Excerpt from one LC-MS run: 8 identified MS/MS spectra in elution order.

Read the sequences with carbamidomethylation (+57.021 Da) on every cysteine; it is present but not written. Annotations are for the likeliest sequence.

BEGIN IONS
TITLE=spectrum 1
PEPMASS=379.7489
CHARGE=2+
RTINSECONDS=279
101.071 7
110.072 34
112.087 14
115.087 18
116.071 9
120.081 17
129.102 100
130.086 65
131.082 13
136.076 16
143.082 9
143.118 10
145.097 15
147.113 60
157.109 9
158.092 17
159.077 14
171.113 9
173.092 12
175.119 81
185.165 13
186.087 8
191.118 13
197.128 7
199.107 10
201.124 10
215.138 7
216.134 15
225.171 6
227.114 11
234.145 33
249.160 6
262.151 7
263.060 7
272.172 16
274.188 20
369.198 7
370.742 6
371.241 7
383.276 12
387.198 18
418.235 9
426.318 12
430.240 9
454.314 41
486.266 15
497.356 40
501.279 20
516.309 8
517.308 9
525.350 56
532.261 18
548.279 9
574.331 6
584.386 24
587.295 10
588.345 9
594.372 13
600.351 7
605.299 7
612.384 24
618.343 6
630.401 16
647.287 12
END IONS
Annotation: imm(R-NH3) (112.087), y1-H2O (129.102), y1-NH3 (130.086), y1 (147.113), y2-H2O (216.134), y2 (234.145), parent-H2O^2 (370.742), b3 (383.276), a4 (426.318), b4 (454.314), a5 (497.356), b5 (525.350), a6 (584.386), b6-H2O (594.372), b6 (612.384)
Top hit: RLIAASK
Reliability: high
Other contenders: none in contention
Calculated mass: 757.4810 Da

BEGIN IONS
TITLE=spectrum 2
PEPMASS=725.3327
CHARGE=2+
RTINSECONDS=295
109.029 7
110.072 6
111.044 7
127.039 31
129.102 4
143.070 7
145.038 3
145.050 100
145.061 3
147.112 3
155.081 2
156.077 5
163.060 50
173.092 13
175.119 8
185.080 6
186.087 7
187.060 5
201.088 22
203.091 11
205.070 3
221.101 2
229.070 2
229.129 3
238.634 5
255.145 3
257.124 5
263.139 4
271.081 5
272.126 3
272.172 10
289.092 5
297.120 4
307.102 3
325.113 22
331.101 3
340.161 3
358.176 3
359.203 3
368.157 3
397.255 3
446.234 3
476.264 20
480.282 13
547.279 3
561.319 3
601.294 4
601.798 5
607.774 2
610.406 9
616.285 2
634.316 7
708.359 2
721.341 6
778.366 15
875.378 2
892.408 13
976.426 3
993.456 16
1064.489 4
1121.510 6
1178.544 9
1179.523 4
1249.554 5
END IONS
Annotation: a2 (173.092), y1 (175.119), internal AGG (186.087), b2 (201.088), y2-NH3 (255.145), internal AGGA (257.124), b3 (272.126), y2 (272.172), y3 (359.203), b5-H2O (368.157), y4 (446.234), y5 (547.279), y14-H2O^2 (616.285), y6 (634.316), y7 (721.341), y8 (778.366), y9-NH3 (875.378), y9 (892.408), y10-NH3 (976.426), y10 (993.456), y11 (1064.489), y12 (1121.510), y13 (1178.544), y14 (1249.554)
Top hit: AEAGGATNGSSTSSPR
Reliability: high
Other contenders: none in contention
Calculated mass: 1448.6492 Da

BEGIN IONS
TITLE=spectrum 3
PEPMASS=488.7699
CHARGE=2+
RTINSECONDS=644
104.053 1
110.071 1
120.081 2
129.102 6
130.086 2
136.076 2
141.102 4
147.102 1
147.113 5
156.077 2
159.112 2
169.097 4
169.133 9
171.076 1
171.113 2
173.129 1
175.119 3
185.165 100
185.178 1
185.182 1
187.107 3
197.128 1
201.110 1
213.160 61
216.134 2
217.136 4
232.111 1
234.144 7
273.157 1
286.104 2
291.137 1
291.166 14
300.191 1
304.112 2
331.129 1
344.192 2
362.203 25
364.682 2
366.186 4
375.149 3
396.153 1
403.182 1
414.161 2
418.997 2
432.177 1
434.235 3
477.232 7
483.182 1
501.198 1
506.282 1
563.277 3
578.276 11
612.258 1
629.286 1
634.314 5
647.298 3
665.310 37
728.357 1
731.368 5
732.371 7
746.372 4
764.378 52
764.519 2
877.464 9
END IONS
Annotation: y1-H2O (129.102), y1-NH3 (130.086), y1 (147.113), internal VS-CO (159.112), internal VS-H2O (169.097), a2 (185.165), internal VS (187.107), b2 (213.160), y2-H2O (216.134), y2 (234.144), y3-H2O (273.157), internal STD-H2O (286.104), y3 (291.166), internal LVS (300.191), internal STD (304.112), y4-H2O (344.192), y4 (362.203), internal STDA (375.149), internal VSTD (403.182), y5 (477.232), y6 (578.276), y7-H2O (647.298), y7 (665.310), y8-H2O (746.372), y8 (764.378), y9 (877.464)
Top hit: VLVSTDAGSK
Reliability: high
Other contenders: none in contention
Calculated mass: 975.5237 Da

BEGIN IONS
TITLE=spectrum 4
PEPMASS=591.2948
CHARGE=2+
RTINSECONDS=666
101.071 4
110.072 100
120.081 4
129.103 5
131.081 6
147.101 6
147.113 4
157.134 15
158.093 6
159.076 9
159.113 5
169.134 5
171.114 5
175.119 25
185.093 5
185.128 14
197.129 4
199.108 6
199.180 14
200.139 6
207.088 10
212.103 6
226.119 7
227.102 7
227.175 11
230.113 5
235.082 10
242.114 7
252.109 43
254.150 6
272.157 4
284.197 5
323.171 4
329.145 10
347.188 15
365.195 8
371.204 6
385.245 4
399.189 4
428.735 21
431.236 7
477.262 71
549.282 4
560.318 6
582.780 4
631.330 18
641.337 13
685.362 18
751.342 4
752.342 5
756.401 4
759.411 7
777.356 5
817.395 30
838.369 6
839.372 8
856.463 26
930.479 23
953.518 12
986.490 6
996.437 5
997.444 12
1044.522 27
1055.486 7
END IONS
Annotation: imm(Q) (101.071), imm(H) (110.072), y1-NH3 (158.093), y1 (175.119), b2-NH3 (235.082), b2 (252.109), internal AEQ (329.145), b3 (365.195), y3 (431.236), parent-NH3^2 (582.780), y6 (817.395), y7 (930.479), y8 (1044.522)
Top hit: HNIWAEQQR
Reliability: high
Other contenders: none in contention
Calculated mass: 1180.5738 Da
Likely also present: GATPPQAATAAAR, charge 2, m/z 591.82; its peaks: b3 (230.113), y6 (560.318), y8 (759.411), y9 (856.463), y10 (953.518)

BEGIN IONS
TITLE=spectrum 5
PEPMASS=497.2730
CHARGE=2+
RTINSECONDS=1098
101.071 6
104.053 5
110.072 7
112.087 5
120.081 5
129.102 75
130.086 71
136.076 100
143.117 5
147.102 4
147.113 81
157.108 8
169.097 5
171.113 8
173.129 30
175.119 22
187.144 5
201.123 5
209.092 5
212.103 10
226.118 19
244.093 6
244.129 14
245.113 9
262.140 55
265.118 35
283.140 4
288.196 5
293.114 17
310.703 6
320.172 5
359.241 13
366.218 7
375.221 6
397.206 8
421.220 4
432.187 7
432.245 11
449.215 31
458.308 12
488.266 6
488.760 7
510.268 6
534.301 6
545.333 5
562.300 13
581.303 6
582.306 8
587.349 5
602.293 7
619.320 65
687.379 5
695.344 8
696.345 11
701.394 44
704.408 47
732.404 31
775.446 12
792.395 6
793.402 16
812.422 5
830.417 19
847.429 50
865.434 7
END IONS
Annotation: imm(R-NH3) (112.087), y1-H2O (129.102), y1-NH3 (130.086), imm(Y) (136.076), internal IG-CO (143.117), y1 (147.113), internal IG (171.113), y2-H2O (244.129), y2-NH3 (245.113), y2 (262.140), internal YE-CO (265.118), internal YE (293.114), b2 (320.172), y3 (375.221), a3 (421.220), b3-NH3 (432.187), y4 (432.245), b3 (449.215), parent-H2O^2 (488.266), parent-NH3^2 (488.760), a4 (534.301), y5 (545.333), b4 (562.300), b5-NH3 (602.293), b5 (619.320), a6 (704.408), b6 (732.404), b7 (847.429)
Top hit: RYEIGLDK
Reliability: high
Other contenders: none in contention
Calculated mass: 992.5291 Da

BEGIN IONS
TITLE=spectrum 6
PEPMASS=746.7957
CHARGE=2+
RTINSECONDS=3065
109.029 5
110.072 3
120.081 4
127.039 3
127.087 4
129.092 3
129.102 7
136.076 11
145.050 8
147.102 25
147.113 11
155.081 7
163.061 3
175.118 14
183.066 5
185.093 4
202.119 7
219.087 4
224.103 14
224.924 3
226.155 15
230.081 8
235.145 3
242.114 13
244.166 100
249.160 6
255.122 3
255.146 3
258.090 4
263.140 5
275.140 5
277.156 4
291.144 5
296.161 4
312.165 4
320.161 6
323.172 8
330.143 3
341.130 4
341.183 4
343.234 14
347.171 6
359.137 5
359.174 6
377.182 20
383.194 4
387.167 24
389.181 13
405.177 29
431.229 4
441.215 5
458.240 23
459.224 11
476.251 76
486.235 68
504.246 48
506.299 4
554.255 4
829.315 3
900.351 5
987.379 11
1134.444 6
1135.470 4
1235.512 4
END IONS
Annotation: imm(F) (120.081), imm(Y) (136.076), y1 (175.118), b2 (258.090), b3-H2O (341.130), b3 (359.137), y4 (554.255), y6 (829.315), y7 (900.351), y8 (987.379), y9 (1134.444), y10 (1235.512)
Top hit: CPTFSACDYTDR
Reliability: fairly high
Other contenders: none in contention
Calculated mass: 1491.5759 Da

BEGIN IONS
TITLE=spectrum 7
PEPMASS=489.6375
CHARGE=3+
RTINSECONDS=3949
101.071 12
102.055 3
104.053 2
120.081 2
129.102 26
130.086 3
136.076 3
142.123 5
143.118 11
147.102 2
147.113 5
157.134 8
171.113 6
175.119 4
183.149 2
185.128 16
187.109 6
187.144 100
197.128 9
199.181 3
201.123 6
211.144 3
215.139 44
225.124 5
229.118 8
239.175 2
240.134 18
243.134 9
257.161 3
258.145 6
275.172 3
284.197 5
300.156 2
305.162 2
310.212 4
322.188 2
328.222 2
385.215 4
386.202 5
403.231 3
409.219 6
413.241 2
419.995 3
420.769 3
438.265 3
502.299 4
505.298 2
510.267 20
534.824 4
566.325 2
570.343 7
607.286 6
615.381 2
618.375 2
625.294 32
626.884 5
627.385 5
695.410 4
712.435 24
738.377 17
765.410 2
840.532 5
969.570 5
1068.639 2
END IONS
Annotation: imm(Q) (101.071), imm(E) (102.055), y1-H2O (129.102), y1-NH3 (130.086), internal AV-CO (143.118), y1 (147.113), internal LA-CO (157.134), internal AV (171.113), internal PL-CO (183.149), internal LA (185.128), a2 (187.144), b2-H2O (197.128), internal VE-CO (201.123), internal PL (211.144), b2 (215.139), internal VE (229.118), y2-H2O (257.161), y2-NH3 (258.145), y2 (275.172), internal LAV (284.197), internal AVE (300.156), b3-H2O (310.212), b3 (328.222), y3-NH3 (386.202), y3 (403.231), internal LAVE (413.241), y7^2 (420.769), y4 (502.299), y9^2 (534.824), y10^2 (570.343), y5 (615.381), y11-NH3^2 (618.375), y11^2 (626.884), y11^2 isotope (627.385), y6-NH3 (695.410), y6 (712.435), y7 (840.532), y8 (969.570), y9 (1068.639)
Top hit: TILAVEKPLVQQK
Reliability: high
Other contenders: none in contention
Calculated mass: 1465.8868 Da

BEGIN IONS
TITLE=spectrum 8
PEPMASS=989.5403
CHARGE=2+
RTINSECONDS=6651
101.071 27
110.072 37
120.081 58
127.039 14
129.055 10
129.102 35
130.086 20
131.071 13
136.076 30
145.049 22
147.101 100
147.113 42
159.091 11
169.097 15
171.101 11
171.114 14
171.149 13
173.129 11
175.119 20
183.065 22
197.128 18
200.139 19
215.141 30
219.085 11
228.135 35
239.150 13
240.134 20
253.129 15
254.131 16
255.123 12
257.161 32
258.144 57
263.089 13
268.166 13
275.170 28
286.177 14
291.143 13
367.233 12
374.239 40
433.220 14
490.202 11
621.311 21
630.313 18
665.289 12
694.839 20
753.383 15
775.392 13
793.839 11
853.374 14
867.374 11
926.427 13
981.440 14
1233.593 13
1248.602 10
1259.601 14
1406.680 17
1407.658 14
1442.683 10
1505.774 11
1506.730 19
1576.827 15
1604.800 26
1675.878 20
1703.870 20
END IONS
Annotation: imm(Q) (101.071), imm(F) (120.081), y1-H2O (129.102), y1-NH3 (130.086), imm(Y) (136.076), y1 (147.113), a2 (215.141), y2-H2O (257.161), y2-NH3 (258.144), internal AIT-H2O (268.166), y2 (275.170), internal AIT (286.177), y3 (374.239), b11-H2O^2 (621.311), b11^2 (630.313), b12-H2O^2 (694.839), b13^2 (753.383), b12 (1406.680), b13 (1505.774), a14 (1576.827), b14 (1604.800), b15 (1703.870)
Top hit: ELEEGYRPAITFVVVQK
Reliability: fairly high
Other contenders: none in contention
Calculated mass: 1977.0571 Da

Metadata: The sample derives from Chlamydomonas reinhardtii. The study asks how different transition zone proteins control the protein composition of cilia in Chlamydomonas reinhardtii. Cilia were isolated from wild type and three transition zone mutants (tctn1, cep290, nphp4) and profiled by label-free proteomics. Sample conditions: strain: 21gr (CC-1690, mt+); genotype: wild type; material: cilia. Peptides were generated by digestion with trypsin. The spectra come from Q Exactive HF, and fragmentation was by HCD.